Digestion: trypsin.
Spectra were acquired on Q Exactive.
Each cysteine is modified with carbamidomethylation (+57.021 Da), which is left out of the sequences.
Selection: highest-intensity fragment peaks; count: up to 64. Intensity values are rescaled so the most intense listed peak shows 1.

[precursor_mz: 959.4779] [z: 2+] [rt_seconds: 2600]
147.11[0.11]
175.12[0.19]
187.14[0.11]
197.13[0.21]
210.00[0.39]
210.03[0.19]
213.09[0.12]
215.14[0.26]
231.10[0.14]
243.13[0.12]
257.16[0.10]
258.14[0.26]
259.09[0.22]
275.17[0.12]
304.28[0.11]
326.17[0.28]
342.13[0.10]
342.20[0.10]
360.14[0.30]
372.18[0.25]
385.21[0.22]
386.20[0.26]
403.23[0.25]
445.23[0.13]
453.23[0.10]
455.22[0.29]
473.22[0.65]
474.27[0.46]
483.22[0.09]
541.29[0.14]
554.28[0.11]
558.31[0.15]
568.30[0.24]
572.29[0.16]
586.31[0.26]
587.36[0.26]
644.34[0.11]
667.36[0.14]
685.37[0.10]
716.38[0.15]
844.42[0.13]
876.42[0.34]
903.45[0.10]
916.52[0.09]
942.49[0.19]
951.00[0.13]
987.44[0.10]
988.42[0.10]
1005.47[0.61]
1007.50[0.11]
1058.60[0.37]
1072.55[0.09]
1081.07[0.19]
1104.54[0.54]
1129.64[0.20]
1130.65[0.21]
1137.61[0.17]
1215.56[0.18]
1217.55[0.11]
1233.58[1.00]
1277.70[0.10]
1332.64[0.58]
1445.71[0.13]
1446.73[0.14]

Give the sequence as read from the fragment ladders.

Precursor neutral mass is 1916.941 Da (m/z 959.4779, charge state 2+).

y series (read from the C-terminus; start 19.018, water plus a proton):
y1 147.11: +128.09 = K
y2 275.17: +128.06 = Q
y3 403.23: +128.06 = Q
y4 474.27: +71.04 = A
y5 587.36: +113.09 = L/I
y7 876.42: +289.06 = a gap that may be C(+57.02) + E (this step gives no order)
y8 1005.47: +129.05 = E
y9 1104.54: +99.07 = V
y10 1233.58: +129.04 = E
y11 1332.64: +99.06 = V
y12 1445.71: +113.07 = L/I
Taking the last y ion from MH+ leaves 472.24 = a stretch of undetermined residues

b ions in order from the N-terminus, measured from a proton (1.007):
b2 215.14: +214.13 = a gap that may be L/I + T (this step gives no order)
b4 473.22: +258.08 = maybe E + E
b5 586.31: +113.09 = L/I
b6 685.37: +99.06 = V

So far the sequence reads <gap 214.13><gap 258.08>LVEVE<gap 289.06>LAQQK, with masses in place of the unread parts. Each L may be isoleucine.

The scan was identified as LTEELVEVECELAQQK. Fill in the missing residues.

LT accounts for the 214.13 gap (calc. 214.132).
EE accounts for the 258.08 gap (calc. 258.085).
C[+57.0215]E accounts for the 289.06 gap (calc. 289.073).
Peptide mass: 1916.940 Da (calculated).

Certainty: confident, 99%
Peak annotations:
147.11,y1
187.14,a2
197.13,b2-H2O
213.09,int TE-H2O
215.14,b2
231.10,int TE
243.13,int EL
257.16,y2-H2O
258.14,y2-NH3
259.09,int EE
275.17,y2
326.17,b3-H2O
342.13,int TEE-H2O
342.20,int ELV
360.14,int TEE
372.18,int EEL
386.20,y3-NH3
403.23,y3
445.23,a4
455.22,b4-H2O
473.22,b4
474.27,y4
558.31,a5
568.30,b5-H2O
586.31,b5
587.36,y5
667.36,b6-H2O
685.37,b6
876.42,y7
1005.47,y8
1104.54,y9
1215.56,y10-H2O
1233.58,y10
1332.64,y11
1445.71,y12
1446.73,y12 isotope